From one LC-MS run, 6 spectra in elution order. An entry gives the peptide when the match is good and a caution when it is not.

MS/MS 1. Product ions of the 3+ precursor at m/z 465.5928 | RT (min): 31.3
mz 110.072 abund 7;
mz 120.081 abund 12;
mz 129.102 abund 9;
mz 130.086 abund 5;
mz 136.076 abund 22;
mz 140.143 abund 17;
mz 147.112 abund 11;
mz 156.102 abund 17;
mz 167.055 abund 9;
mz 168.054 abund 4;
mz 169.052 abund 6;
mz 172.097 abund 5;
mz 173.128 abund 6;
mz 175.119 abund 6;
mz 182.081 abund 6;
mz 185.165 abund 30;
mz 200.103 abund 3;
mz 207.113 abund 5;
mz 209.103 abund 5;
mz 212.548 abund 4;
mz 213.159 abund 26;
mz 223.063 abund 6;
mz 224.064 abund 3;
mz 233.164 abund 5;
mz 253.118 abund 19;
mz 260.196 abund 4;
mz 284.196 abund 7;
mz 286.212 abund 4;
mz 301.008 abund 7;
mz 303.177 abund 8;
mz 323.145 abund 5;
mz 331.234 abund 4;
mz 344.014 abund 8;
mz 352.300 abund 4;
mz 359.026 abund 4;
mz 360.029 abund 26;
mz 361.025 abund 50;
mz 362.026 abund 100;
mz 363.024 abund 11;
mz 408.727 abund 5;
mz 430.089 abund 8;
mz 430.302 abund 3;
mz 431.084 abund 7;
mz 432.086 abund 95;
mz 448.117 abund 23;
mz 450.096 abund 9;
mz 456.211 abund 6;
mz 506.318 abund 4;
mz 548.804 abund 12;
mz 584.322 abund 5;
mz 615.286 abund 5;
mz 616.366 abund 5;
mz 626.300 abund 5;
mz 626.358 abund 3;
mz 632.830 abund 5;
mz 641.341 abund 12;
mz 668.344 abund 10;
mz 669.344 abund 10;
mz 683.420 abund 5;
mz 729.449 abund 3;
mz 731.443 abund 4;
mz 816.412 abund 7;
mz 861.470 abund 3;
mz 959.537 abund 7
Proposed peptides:
1) INAHVDK(lac)DVAIK (0.40)
Fragment ions:
mz 110.072 abund 7 (immonium H);
mz 120.081 abund 12 (n/a);
mz 129.102 abund 9 (y1-H2O);
mz 130.086 abund 5 (y1-NH3);
mz 136.076 abund 22 (n/a);
mz 140.143 abund 17 (n/a);
mz 147.112 abund 11 (y1);
mz 156.102 abund 17 (n/a);
mz 167.055 abund 9 (n/a);
mz 168.054 abund 4 (n/a);
mz 169.052 abund 6 (n/a);
mz 172.097 abund 5 (n/a);
mz 173.128 abund 6 (n/a);
mz 175.119 abund 6 (n/a);
mz 182.081 abund 6 (n/a);
mz 185.165 abund 30 (n/a);
mz 200.103 abund 3 (n/a);
mz 207.113 abund 5 (n/a);
mz 209.103 abund 5 (n/a);
mz 212.548 abund 4 (n/a);
mz 213.159 abund 26 (n/a);
mz 223.063 abund 6 (n/a);
mz 224.064 abund 3 (n/a);
mz 233.164 abund 5 (n/a);
mz 253.118 abund 19 (n/a);
mz 260.196 abund 4 (y2);
mz 284.196 abund 7 (n/a);
mz 286.212 abund 4 (n/a);
mz 301.008 abund 7 (n/a);
mz 303.177 abund 8 (n/a);
mz 323.145 abund 5 (n/a);
mz 331.234 abund 4 (y3);
mz 344.014 abund 8 (n/a);
mz 352.300 abund 4 (n/a);
mz 359.026 abund 4 (n/a);
mz 360.029 abund 26 (n/a);
mz 361.025 abund 50 (n/a);
mz 362.026 abund 100 (n/a);
mz 363.024 abund 11 (n/a);
mz 408.727 abund 5 (n/a);
mz 430.089 abund 8 (n/a);
mz 430.302 abund 3 (y4);
mz 431.084 abund 7 (n/a);
mz 432.086 abund 95 (n/a);
mz 448.117 abund 23 (n/a);
mz 450.096 abund 9 (n/a);
mz 456.211 abund 6 (n/a);
mz 506.318 abund 4 (n/a);
mz 548.804 abund 12 (y9++);
mz 584.322 abund 5 (y10++);
mz 615.286 abund 5 (n/a);
mz 616.366 abund 5 (n/a);
mz 626.300 abund 5 (n/a);
mz 626.358 abund 3 (n/a);
mz 632.830 abund 5 (y11-NH3++);
mz 641.341 abund 12 (y11++);
mz 668.344 abund 10 (n/a);
mz 669.344 abund 10 (n/a);
mz 683.420 abund 5 (n/a);
mz 729.449 abund 3 (n/a);
mz 731.443 abund 4 (n/a);
mz 816.412 abund 7 (n/a);
mz 861.470 abund 3 (n/a);
mz 959.537 abund 7 (y8)

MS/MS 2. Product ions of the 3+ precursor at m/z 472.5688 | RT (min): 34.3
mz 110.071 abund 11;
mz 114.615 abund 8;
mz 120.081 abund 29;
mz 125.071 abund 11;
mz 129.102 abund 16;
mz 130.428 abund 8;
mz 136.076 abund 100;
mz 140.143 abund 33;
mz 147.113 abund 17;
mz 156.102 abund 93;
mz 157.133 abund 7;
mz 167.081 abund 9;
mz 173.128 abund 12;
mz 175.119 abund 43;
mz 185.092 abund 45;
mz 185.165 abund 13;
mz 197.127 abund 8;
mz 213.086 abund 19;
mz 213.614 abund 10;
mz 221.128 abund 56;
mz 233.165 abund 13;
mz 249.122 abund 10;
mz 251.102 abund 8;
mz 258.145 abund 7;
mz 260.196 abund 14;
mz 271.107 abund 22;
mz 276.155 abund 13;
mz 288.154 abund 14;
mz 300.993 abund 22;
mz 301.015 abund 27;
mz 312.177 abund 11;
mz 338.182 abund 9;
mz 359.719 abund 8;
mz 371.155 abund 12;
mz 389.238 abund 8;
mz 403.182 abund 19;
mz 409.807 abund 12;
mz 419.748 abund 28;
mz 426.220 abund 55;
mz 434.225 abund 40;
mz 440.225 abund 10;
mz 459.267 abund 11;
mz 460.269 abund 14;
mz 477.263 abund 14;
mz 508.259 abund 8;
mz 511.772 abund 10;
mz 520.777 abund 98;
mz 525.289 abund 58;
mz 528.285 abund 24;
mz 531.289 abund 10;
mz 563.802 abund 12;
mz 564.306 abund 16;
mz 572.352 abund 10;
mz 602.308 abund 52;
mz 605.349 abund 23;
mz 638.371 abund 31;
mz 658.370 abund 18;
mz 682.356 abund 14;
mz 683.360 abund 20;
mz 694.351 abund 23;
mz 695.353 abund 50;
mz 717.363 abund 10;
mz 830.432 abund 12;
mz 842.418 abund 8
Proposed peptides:
1) DPYSDK(lac)LVNHR (0.90)
Share of listed intensity explained: 45%
Fragment ions:
mz 110.071 abund 11 (immonium H);
mz 114.615 abund 8 (n/a);
mz 120.081 abund 29 (n/a);
mz 125.071 abund 11 (n/a);
mz 129.102 abund 16 (n/a);
mz 130.428 abund 8 (n/a);
mz 136.076 abund 100 (immonium Y);
mz 140.143 abund 33 (n/a);
mz 147.113 abund 17 (n/a);
mz 156.102 abund 93 (n/a);
mz 157.133 abund 7 (n/a);
mz 167.081 abund 9 (n/a);
mz 173.128 abund 12 (n/a);
mz 175.119 abund 43 (y1);
mz 185.092 abund 45 (a2);
mz 185.165 abund 13 (n/a);
mz 197.127 abund 8 (n/a);
mz 213.086 abund 19 (b2);
mz 213.614 abund 10 (y3++);
mz 221.128 abund 56 (n/a);
mz 233.165 abund 13 (n/a);
mz 249.122 abund 10 (n/a);
mz 251.102 abund 8 (YS internal);
mz 258.145 abund 7 (n/a);
mz 260.196 abund 14 (n/a);
mz 271.107 abund 22 (n/a);
mz 276.155 abund 13 (n/a);
mz 288.154 abund 14 (n/a);
mz 300.993 abund 22 (n/a);
mz 301.015 abund 27 (n/a);
mz 312.177 abund 11 (y2);
mz 338.182 abund 9 (n/a);
mz 359.719 abund 8 (n/a);
mz 371.155 abund 12 (n/a);
mz 389.238 abund 8 (n/a);
mz 403.182 abund 19 (SDK(lac) internal);
mz 409.807 abund 12 (n/a);
mz 419.748 abund 28 (y6++);
mz 426.220 abund 55 (y3);
mz 434.225 abund 40 (y10+++);
mz 440.225 abund 10 (n/a);
mz 459.267 abund 11 (n/a);
mz 460.269 abund 14 (n/a);
mz 477.263 abund 14 (y7++);
mz 508.259 abund 8 (y4-NH3);
mz 511.772 abund 10 (y8-H2O++);
mz 520.777 abund 98 (y8++);
mz 525.289 abund 58 (y4);
mz 528.285 abund 24 (n/a);
mz 531.289 abund 10 (n/a);
mz 563.802 abund 12 (n/a);
mz 564.306 abund 16 (n/a);
mz 572.352 abund 10 (n/a);
mz 602.308 abund 52 (y9++);
mz 605.349 abund 23 (n/a);
mz 638.371 abund 31 (y5);
mz 658.370 abund 18 (n/a);
mz 682.356 abund 14 (n/a);
mz 683.360 abund 20 (n/a);
mz 694.351 abund 23 (n/a);
mz 695.353 abund 50 (n/a);
mz 717.363 abund 10 (n/a);
mz 830.432 abund 12 (n/a);
mz 842.418 abund 8 (n/a)

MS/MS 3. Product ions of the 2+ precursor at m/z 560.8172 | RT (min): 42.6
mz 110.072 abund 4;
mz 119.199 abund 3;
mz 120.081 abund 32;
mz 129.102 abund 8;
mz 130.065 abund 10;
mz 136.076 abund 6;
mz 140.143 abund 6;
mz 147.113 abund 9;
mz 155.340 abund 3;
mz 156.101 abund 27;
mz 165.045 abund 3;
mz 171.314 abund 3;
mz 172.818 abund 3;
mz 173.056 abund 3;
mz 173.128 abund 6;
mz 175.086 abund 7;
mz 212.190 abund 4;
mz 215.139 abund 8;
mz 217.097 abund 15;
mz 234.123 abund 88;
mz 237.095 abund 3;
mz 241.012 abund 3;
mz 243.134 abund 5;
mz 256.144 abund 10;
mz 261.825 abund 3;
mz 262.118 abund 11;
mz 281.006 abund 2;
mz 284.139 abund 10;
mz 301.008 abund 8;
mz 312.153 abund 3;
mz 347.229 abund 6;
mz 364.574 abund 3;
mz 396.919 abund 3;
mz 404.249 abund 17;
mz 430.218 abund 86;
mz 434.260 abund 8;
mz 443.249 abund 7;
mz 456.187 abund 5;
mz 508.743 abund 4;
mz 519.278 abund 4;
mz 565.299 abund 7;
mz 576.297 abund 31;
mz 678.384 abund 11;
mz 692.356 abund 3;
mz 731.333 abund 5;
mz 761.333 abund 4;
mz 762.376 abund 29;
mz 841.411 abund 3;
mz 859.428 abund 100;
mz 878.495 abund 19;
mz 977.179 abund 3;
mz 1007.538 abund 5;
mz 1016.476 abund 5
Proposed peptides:
1) LEK(lac)LMSSLK (0.40)
Fragment ions:
mz 110.072 abund 4 (n/a);
mz 119.199 abund 3 (n/a);
mz 120.081 abund 32 (n/a);
mz 129.102 abund 8 (y1-H2O);
mz 130.065 abund 10 (n/a);
mz 136.076 abund 6 (n/a);
mz 140.143 abund 6 (n/a);
mz 147.113 abund 9 (y1);
mz 155.340 abund 3 (n/a);
mz 156.101 abund 27 (n/a);
mz 165.045 abund 3 (n/a);
mz 171.314 abund 3 (n/a);
mz 172.818 abund 3 (n/a);
mz 173.056 abund 3 (n/a);
mz 173.128 abund 6 (n/a);
mz 175.086 abund 7 (n/a);
mz 212.190 abund 4 (n/a);
mz 215.139 abund 8 (a2);
mz 217.097 abund 15 (n/a);
mz 234.123 abund 88 (n/a);
mz 237.095 abund 3 (n/a);
mz 241.012 abund 3 (n/a);
mz 243.134 abund 5 (b2);
mz 256.144 abund 10 (n/a);
mz 261.825 abund 3 (n/a);
mz 262.118 abund 11 (n/a);
mz 281.006 abund 2 (n/a);
mz 284.139 abund 10 (n/a);
mz 301.008 abund 8 (n/a);
mz 312.153 abund 3 (n/a);
mz 347.229 abund 6 (y3);
mz 364.574 abund 3 (n/a);
mz 396.919 abund 3 (n/a);
mz 404.249 abund 17 (n/a);
mz 430.218 abund 86 (n/a);
mz 434.260 abund 8 (y4);
mz 443.249 abund 7 (b3);
mz 456.187 abund 5 (n/a);
mz 508.743 abund 4 (n/a);
mz 519.278 abund 4 (n/a);
mz 565.299 abund 7 (y5);
mz 576.297 abund 31 (n/a);
mz 678.384 abund 11 (y6);
mz 692.356 abund 3 (n/a);
mz 731.333 abund 5 (n/a);
mz 761.333 abund 4 (n/a);
mz 762.376 abund 29 (n/a);
mz 841.411 abund 3 (n/a);
mz 859.428 abund 100 (n/a);
mz 878.495 abund 19 (y7);
mz 977.179 abund 3 (n/a);
mz 1007.538 abund 5 (y8);
mz 1016.476 abund 5 (n/a)

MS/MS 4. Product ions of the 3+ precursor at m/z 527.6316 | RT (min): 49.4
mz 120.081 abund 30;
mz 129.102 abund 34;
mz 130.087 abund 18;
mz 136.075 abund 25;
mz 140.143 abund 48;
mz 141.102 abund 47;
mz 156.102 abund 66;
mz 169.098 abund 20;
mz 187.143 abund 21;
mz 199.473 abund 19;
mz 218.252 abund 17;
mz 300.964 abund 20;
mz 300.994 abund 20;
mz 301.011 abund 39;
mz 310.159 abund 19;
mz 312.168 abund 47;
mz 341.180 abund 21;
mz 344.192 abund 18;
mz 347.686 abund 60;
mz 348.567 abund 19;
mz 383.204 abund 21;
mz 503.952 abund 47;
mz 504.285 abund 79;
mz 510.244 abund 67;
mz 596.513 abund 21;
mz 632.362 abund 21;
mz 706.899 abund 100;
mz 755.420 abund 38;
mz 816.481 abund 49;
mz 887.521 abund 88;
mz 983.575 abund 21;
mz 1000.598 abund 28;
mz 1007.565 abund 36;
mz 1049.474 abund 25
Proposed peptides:
1) APGFAHLAAIDK(lac)LGK (0.35)
Fragment ions:
mz 120.081 abund 30 (immonium F);
mz 129.102 abund 34 (y1-H2O);
mz 130.087 abund 18 (y1-NH3);
mz 136.075 abund 25 (n/a);
mz 140.143 abund 48 (n/a);
mz 141.102 abund 47 (a2);
mz 156.102 abund 66 (n/a);
mz 169.098 abund 20 (b2);
mz 187.143 abund 21 (n/a);
mz 199.473 abund 19 (n/a);
mz 218.252 abund 17 (n/a);
mz 300.964 abund 20 (n/a);
mz 300.994 abund 20 (n/a);
mz 301.011 abund 39 (n/a);
mz 310.159 abund 19 (n/a);
mz 312.168 abund 47 (n/a);
mz 341.180 abund 21 (n/a);
mz 344.192 abund 18 (n/a);
mz 347.686 abund 60 (b7++);
mz 348.567 abund 19 (n/a);
mz 383.204 abund 21 (b8++);
mz 503.952 abund 47 (y14+++);
mz 504.285 abund 79 (y14+++ M+1);
mz 510.244 abund 67 (PGFAH internal);
mz 596.513 abund 21 (n/a);
mz 632.362 abund 21 (y5);
mz 706.899 abund 100 (y13++);
mz 755.420 abund 38 (y14++);
mz 816.481 abund 49 (y7);
mz 887.521 abund 88 (y8);
mz 983.575 abund 21 (y9-NH3);
mz 1000.598 abund 28 (y9);
mz 1007.565 abund 36 (n/a);
mz 1049.474 abund 25 (n/a)

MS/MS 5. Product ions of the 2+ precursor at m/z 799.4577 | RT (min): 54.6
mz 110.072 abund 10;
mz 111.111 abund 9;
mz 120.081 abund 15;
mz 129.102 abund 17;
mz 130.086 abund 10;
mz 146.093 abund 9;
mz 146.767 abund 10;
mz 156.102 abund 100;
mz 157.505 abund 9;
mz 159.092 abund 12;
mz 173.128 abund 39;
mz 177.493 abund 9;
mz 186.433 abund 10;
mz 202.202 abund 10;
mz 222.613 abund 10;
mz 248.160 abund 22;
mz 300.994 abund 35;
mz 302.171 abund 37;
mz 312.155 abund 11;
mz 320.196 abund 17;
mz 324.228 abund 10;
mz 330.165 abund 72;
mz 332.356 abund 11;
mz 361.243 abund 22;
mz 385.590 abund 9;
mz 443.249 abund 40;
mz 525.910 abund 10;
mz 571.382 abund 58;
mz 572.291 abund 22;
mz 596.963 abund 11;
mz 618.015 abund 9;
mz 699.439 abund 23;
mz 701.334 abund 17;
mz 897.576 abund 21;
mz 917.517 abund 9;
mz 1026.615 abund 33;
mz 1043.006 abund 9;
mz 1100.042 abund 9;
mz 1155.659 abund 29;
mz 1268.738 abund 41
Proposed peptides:
1) K(lac)ELEEVVQPIITK (0.90)
Share of listed intensity explained: 61%
Fragment ions:
mz 110.072 abund 10 (n/a);
mz 111.111 abund 9 (n/a);
mz 120.081 abund 15 (n/a);
mz 129.102 abund 17 (y1-H2O);
mz 130.086 abund 10 (y1-NH3);
mz 146.093 abund 9 (n/a);
mz 146.767 abund 10 (n/a);
mz 156.102 abund 100 (n/a);
mz 157.505 abund 9 (n/a);
mz 159.092 abund 12 (n/a);
mz 173.128 abund 39 (a1);
mz 177.493 abund 9 (n/a);
mz 186.433 abund 10 (n/a);
mz 202.202 abund 10 (n/a);
mz 222.613 abund 10 (n/a);
mz 248.160 abund 22 (y2);
mz 300.994 abund 35 (n/a);
mz 302.171 abund 37 (a2);
mz 312.155 abund 11 (b2-H2O);
mz 320.196 abund 17 (n/a);
mz 324.228 abund 10 (PII internal);
mz 330.165 abund 72 (b2);
mz 332.356 abund 11 (n/a);
mz 361.243 abund 22 (y3);
mz 385.590 abund 9 (n/a);
mz 443.249 abund 40 (b3);
mz 525.910 abund 10 (n/a);
mz 571.382 abund 58 (y5);
mz 572.291 abund 22 (b4);
mz 596.963 abund 11 (n/a);
mz 618.015 abund 9 (n/a);
mz 699.439 abund 23 (y6);
mz 701.334 abund 17 (b5);
mz 897.576 abund 21 (y8);
mz 917.517 abund 9 (n/a);
mz 1026.615 abund 33 (y9);
mz 1043.006 abund 9 (n/a);
mz 1100.042 abund 9 (n/a);
mz 1155.659 abund 29 (y10);
mz 1268.738 abund 41 (y11)

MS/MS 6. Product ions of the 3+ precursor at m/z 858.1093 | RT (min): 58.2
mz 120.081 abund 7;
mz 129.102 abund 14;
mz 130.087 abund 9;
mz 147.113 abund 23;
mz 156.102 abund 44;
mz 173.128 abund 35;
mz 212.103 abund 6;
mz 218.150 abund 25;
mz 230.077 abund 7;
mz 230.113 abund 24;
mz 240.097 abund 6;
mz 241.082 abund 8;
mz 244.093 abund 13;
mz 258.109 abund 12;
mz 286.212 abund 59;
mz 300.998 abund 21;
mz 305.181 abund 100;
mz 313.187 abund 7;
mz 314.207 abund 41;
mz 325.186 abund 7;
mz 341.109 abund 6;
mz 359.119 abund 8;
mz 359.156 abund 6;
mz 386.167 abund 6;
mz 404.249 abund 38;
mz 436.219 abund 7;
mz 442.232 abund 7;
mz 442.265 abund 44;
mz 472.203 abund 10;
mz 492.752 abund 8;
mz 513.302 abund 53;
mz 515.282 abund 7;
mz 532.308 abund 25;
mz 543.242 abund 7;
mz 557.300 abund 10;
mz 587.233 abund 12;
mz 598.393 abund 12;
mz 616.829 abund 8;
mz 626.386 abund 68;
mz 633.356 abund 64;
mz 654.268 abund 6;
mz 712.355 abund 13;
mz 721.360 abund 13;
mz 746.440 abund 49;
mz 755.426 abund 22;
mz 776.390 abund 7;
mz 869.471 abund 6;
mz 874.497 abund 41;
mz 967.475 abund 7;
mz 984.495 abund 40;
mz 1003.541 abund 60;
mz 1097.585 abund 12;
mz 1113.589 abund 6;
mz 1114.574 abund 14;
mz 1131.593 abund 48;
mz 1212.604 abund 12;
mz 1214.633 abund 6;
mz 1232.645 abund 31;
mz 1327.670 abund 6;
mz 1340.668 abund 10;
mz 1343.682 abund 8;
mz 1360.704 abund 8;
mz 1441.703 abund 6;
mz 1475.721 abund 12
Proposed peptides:
1) K(lac)IQAIENDLDQTQEQLTQVSAK (0.80)
Fragment ions:
mz 120.081 abund 7 (n/a);
mz 129.102 abund 14 (y1-H2O);
mz 130.087 abund 9 (y1-NH3);
mz 147.113 abund 23 (y1);
mz 156.102 abund 44 (n/a);
mz 173.128 abund 35 (a1);
mz 212.103 abund 6 (QT-H2O internal);
mz 218.150 abund 25 (y2);
mz 230.077 abund 7 (ND internal);
mz 230.113 abund 24 (QT internal);
mz 240.097 abund 6 (QE-H2O internal);
mz 241.082 abund 8 (n/a);
mz 244.093 abund 13 (EN internal);
mz 258.109 abund 12 (QE internal);
mz 286.212 abund 59 (a2);
mz 300.998 abund 21 (n/a);
mz 305.181 abund 100 (y3);
mz 313.187 abund 7 (IQA internal);
mz 314.207 abund 41 (b2);
mz 325.186 abund 7 (n/a);
mz 341.109 abund 6 (END-H2O internal);
mz 359.119 abund 8 (END internal);
mz 359.156 abund 6 (TQE internal);
mz 386.167 abund 6 (QEQ internal);
mz 404.249 abund 38 (y4);
mz 436.219 abund 7 (n/a);
mz 442.232 abund 7 (QAIE internal);
mz 442.265 abund 44 (b3);
mz 472.203 abund 10 (IEND internal);
mz 492.752 abund 8 (b8++);
mz 513.302 abund 53 (b4);
mz 515.282 abund 7 (y5-NH3);
mz 532.308 abund 25 (y5);
mz 543.242 abund 7 (n/a);
mz 557.300 abund 10 (y10-H2O++);
mz 587.233 abund 12 (n/a);
mz 598.393 abund 12 (a5);
mz 616.829 abund 8 (y11++);
mz 626.386 abund 68 (b5);
mz 633.356 abund 64 (y6);
mz 654.268 abund 6 (n/a);
mz 712.355 abund 13 (b12-H2O++);
mz 721.360 abund 13 (b12++);
mz 746.440 abund 49 (y7);
mz 755.426 abund 22 (b6);
mz 776.390 abund 7 (b13-H2O++);
mz 869.471 abund 6 (b7);
mz 874.497 abund 41 (y8);
mz 967.475 abund 7 (b8-NH3);
mz 984.495 abund 40 (b8);
mz 1003.541 abund 60 (y9);
mz 1097.585 abund 12 (b9);
mz 1113.589 abund 6 (y10-H2O);
mz 1114.574 abund 14 (y10-NH3);
mz 1131.593 abund 48 (y10);
mz 1212.604 abund 12 (b10);
mz 1214.633 abund 6 (y11-H2O);
mz 1232.645 abund 31 (y11);
mz 1327.670 abund 6 (n/a);
mz 1340.668 abund 10 (b11);
mz 1343.682 abund 8 (y12-NH3);
mz 1360.704 abund 8 (y12);
mz 1441.703 abund 6 (b12);
mz 1475.721 abund 12 (y13)

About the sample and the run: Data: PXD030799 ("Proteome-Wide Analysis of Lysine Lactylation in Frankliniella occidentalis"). Source organism: Frankliniella sp. BIOUG14947-G11. Experimental condition: material: whole insect; extract: anti-lactyllysine immunoaffinity enrichment. enzyme=trypsin. The peptide ions were fragmented by HCD; the mass spectrometer was Q Exactive HF.